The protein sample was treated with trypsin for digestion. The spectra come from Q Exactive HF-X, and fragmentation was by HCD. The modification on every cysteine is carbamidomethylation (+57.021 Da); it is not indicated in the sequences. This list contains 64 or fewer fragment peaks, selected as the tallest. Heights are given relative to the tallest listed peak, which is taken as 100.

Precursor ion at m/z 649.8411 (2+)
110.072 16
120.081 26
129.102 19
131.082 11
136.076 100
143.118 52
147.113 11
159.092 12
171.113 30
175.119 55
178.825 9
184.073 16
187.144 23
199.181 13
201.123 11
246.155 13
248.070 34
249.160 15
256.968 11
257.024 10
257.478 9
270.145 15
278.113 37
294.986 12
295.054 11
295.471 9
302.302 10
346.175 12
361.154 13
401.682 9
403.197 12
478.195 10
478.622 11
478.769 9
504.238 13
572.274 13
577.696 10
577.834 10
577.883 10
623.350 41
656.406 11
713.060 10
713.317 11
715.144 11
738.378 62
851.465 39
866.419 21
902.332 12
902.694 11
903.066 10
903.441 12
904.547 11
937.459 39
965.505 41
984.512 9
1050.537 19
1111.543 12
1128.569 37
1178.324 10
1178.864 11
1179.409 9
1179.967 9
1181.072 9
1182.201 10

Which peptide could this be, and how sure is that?
AVYNLDTTFVR
Reliability: very high
Close rivals: nothing close

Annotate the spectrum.
immonium F (120.081); immonium Y (136.076); a2 (143.118); b2 (171.113); y1 (175.119); internal-YN (278.113); y5 (623.350); y6 (738.378); y7 (851.465); y8 (965.505); y9-NH3 (1111.543); y9 (1128.569)

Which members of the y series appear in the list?
y1, y5, y6, y7, y8 and y9.

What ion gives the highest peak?
At m/z 136.076: immonium Y, corresponding to the immonium ion of tyrosine.